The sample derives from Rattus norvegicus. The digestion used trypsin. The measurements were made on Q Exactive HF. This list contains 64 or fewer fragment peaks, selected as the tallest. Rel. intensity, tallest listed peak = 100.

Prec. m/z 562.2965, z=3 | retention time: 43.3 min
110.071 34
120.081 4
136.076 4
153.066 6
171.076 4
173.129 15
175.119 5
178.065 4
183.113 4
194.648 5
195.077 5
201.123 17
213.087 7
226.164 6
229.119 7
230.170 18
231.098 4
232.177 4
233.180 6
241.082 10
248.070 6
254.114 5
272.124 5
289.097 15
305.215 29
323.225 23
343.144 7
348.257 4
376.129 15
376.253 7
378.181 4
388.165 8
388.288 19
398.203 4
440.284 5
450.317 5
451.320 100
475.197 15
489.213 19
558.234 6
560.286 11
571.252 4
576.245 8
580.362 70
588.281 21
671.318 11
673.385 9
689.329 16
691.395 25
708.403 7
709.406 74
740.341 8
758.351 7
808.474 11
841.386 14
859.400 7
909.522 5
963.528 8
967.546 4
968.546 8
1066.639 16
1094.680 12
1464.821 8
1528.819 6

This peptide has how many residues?
12 residues.

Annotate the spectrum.
451.32 y1
226.16 y1²⁺
580.36 y2
709.41 y3
808.47 y4
909.52 y5
201.12 b2
489.21 b4
588.28 b5
689.33 b6
691.40 y3-H2O
183.11 b2-H2O
343.14 b3-H2O
571.25 b5-NH3
671.32 b6-H2O
758.35 b7-H2O
859.40 b8-H2O
173.13 a2
560.29 a5
229.12 internal VE
248.07 internal SC(cam)
289.10 internal C(cam)Q
376.13 internal SC(cam)Q
388.17 internal C(cam)QV
475.20 internal SC(cam)QV
305.22 cleaved tag

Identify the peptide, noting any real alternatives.
#1 ISC(cam)QVTSTVEEK(tmtpro) - very high, 99%

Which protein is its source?
Anillin, actin binding protein (Anln, A0A8I6AE50), residues 986 to 997; the same sequence is also encoded elsewhere (other genes: 1).

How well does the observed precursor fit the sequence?
Calculation gives m/z 562.2964, hence an error of +0.2 ppm.

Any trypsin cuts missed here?
No, none.

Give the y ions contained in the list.
y1, y2, y3, y4 and y5.